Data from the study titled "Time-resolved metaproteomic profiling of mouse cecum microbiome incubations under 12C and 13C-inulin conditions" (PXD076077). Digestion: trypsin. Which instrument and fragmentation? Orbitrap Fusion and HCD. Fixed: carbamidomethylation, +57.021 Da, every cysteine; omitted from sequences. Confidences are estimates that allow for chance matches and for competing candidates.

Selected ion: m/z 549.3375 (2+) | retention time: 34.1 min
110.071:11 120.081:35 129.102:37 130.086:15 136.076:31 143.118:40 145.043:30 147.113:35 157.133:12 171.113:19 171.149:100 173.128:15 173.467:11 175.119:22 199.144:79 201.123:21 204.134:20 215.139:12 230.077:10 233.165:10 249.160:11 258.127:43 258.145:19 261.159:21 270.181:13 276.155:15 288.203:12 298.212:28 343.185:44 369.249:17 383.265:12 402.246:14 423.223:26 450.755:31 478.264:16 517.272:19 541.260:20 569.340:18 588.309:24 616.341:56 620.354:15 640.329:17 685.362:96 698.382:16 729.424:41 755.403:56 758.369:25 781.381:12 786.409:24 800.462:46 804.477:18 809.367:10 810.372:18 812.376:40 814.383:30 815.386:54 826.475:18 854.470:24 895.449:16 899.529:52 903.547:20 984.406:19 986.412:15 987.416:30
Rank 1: VVVALGGNALGK
ID confidence: almost certain
Calculated mass: 1096.6604 Da
Intensity explained: 32%
Backbone bonds with an ion: 6 of 11
Measured neutral mass: 1096.660 Da
Assignments: 129.10: y1-H2O | 130.09: y1-NH3 | 147.11: y1 | 171.15: a2 | 199.14: b2 | 204.13: y2 | 270.18: int VVA | 298.21: b3 | 369.25: b4 | 383.27: int VVAL | 616.34: y7 | 729.42: y8 | 800.46: y9 | 899.53: y10